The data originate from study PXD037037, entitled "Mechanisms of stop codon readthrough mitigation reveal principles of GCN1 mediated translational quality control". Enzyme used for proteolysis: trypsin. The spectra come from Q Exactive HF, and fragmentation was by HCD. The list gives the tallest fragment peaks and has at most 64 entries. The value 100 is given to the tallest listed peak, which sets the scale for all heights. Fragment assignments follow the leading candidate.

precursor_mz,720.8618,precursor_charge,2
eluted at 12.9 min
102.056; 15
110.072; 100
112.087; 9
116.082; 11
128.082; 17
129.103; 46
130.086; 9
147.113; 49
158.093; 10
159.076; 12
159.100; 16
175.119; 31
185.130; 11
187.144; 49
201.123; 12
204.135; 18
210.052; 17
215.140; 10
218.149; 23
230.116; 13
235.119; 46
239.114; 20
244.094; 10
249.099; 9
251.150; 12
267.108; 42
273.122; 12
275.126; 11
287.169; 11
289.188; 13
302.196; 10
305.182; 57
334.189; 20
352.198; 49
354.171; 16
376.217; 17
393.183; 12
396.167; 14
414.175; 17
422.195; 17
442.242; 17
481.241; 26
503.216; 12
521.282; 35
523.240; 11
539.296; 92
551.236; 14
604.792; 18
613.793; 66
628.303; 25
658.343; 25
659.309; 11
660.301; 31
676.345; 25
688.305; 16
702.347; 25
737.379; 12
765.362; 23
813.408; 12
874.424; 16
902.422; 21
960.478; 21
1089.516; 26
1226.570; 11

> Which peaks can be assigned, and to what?
y1 +K: 147.113
y2 +G: 204.135
y3 +T: 305.182
y4 +H: 442.242
y5 +P: 539.296
y6 +H: 676.345
y7 +H: 813.408
y8 +F: 960.478
y9 +E: 1089.516
y10 +H: 1226.570
y10^2: 613.793
b2 +TL: 215.140
b3 +H: 352.198
b4 +E: 481.241
b5 +F: 628.303
b6 +H: 765.362
b7 +H: 902.422
y1-H2O: 129.103
y1-NH3: 130.086
y3-H2O: 287.169
y5-H2O: 521.282
y6-H2O: 658.343
y10-H2O^2: 604.792
b3-H2O: 334.189
a2: 187.144
int(TG): 159.076
int(HP): 235.119
int(HT): 239.114
int(HE-H2O): 249.099
int(LH): 251.150
int(HE): 267.108
int(HH): 275.126
int(HEF-H2O): 396.167
int(HEF): 414.175
int(FHH): 422.195
int(HEFH): 551.236
imm E: 102.056
imm H: 110.072

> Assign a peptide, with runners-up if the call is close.
TLHEFHHPHTGK
Match confidence: 0.99
Lower-ranked matches: nothing close

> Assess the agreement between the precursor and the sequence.
Calculation gives m/z 720.8602, hence an error of +2.2 ppm.